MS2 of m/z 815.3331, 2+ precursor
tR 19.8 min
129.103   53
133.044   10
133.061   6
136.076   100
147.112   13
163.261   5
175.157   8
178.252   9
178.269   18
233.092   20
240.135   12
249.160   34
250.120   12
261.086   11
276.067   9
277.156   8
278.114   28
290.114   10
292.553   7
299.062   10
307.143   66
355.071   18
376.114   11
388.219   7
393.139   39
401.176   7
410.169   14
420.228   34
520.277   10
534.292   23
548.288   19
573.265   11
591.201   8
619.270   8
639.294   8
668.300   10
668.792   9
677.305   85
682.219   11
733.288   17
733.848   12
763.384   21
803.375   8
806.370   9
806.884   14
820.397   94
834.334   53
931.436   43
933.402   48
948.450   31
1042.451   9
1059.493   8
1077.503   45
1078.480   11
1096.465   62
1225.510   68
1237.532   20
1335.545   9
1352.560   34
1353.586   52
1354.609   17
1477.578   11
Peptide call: YNDC[+57.0215]EQGSQQLC[+57.0215]K (very high, 99%)
Elemental formula: C64H100N20O26S2; Calculated monoisotopic mass: 1628.6559 Da; Precursor error: -2.6 ppm; Share of listed intensity explained: 51%; Species: Mus musculus; Measured neutral mass: 1628.652 Da; Residues the ladder does not order: Y1-N2, S8-Q9
Peak assignments:
147.112 → y1
307.143 → y2
420.228 → y3
548.288 → y4
763.384 → y6
820.397 → y7
948.450 → y8
1077.503 → y9
1237.532 → y10
619.270 → y10(2+)
1352.560 → y11
278.114 → b2
393.139 → b3
682.219 → b5
129.103 → y1-18
290.114 → y2-17
803.375 → y7-17
931.436 → y8-17
1059.493 → y9-18
1335.545 → y11-17
261.086 → b2-17
376.114 → b3-17
250.120 → a2
276.067 → internal DC[+57.0215]
401.176 → internal QGSQ
133.044 → immonium C(cam)
136.076 → immonium Y

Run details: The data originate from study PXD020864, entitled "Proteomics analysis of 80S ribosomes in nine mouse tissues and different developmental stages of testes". The sample was taken from Mus musculus. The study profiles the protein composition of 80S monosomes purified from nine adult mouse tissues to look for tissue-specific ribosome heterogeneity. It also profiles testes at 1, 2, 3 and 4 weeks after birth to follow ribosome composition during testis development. Recorded for this sample: material: kidney; time: adult; extract: 80S ribosome (monosome) proteins. The proteins were cleaved with trypsin. For these measurements the instrument was Orbitrap Fusion Lumos and fragmentation was done by HCD.